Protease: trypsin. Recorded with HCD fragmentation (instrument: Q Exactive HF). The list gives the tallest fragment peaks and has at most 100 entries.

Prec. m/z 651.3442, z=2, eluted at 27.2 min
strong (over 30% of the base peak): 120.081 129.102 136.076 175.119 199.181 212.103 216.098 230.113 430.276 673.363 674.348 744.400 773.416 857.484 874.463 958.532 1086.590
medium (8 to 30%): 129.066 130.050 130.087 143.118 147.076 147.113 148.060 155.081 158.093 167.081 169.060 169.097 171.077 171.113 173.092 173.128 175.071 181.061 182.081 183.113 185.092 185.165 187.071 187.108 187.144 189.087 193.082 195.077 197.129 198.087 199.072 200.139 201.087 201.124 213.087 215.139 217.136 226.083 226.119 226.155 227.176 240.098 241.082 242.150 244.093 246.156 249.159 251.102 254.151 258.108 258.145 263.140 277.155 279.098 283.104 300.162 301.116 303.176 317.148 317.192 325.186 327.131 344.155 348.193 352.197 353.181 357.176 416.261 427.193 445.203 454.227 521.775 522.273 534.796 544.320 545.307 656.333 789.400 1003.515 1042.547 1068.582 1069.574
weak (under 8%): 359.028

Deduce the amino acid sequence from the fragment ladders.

The neutral mass is 1300.674 Da for the 2+ precursor at m/z 651.3442.

With water plus a proton (19.018) as the starting point, the y ladder from the C-terminus reads:
y1 175.119: +156.101 = R
y2 303.176: +128.057 = Q
y3 416.261: +113.085 = L/I
y4 544.320: +128.059 = Q
y5 673.363: +129.043 = E
y6 744.400: +71.037 = A
y7 857.484: +113.084 = L/I
y8 958.532: +101.048 = T
y9 1086.590: +128.058 = Q
From the last y ion to the intact peptide (MH+): 215.09 = a mass that would fit N + T, or Q + S

b ions in order from the N-terminus, measured from a proton (1.007):
b2 216.098: +215.091 = a mass that would fit N + T, or Q + S
b3 344.155: +128.057 = Q
b4 445.203: +101.048 = T

Sequence with mass gaps: [215.091 Da]QTLAEQLQR. Any L could be I.

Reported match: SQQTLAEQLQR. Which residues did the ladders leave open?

SQ accounts for the 215.091 gap (calc. 215.091).
Its calculated mass is 1300.674 Da, and the precursor gives 1300.674.

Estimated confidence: confident
Ion assignments:
158.09	y1-NH3
175.12	y1
198.09	b2-H2O
199.07	b2-NH3
216.10	b2
303.18	y2
327.13	b3-NH3
344.16	b3
416.26	y3
427.19	b4-H2O
445.20	b4
534.80	y9-H2O++
544.32	y4
656.33	y5-NH3
673.36	y5
744.40	y6
857.48	y7
958.53	y8
1068.58	y9-H2O
1069.57	y9-NH3
1086.59	y9